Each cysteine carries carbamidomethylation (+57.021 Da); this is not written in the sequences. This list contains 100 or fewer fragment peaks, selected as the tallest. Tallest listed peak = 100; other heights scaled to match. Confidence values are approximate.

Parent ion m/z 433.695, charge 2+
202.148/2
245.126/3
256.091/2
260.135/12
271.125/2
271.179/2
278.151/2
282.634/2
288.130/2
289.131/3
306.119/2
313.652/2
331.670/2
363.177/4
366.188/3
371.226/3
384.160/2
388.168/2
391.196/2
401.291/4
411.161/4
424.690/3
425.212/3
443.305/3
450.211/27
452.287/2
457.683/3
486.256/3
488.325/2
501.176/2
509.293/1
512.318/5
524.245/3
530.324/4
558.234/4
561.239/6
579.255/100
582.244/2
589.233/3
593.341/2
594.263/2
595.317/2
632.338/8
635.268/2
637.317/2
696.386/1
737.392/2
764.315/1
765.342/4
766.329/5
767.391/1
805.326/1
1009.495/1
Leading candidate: TWESGMR
Match confidence: firm
Mods: none; Molecular formula: C36H55N11O12S; Calculated mass: 865.3752 Da; Cleavages seen: 5 of 6; Source protein: Collagen alpha-1(XII) chain (COL12A1, Q99715); Location: 2416-2422; Taxon: Homo sapiens; Termini: one end was not made by the enzyme; Order not shown by the fragments: M6-R7
Ions assigned: 579.255 -> y5+ | 450.211 -> y4+ | 260.135 -> a2+ | 561.239 -> b5+ | 765.342 -> y6+ | 363.177 -> y3+ | 424.690 -> parent-H2O++ | 289.131 -> y2-NH3+ | 288.130 -> b2+

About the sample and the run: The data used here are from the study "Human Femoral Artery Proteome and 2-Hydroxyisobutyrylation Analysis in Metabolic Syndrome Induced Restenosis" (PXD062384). The specimen is from Homo sapiens. The proteins were cleaved with trypsin. Analysis was carried out on timsTOF Pro. Fragment m/z values are singly charged equivalents where a charge could be assigned, and as recorded otherwise.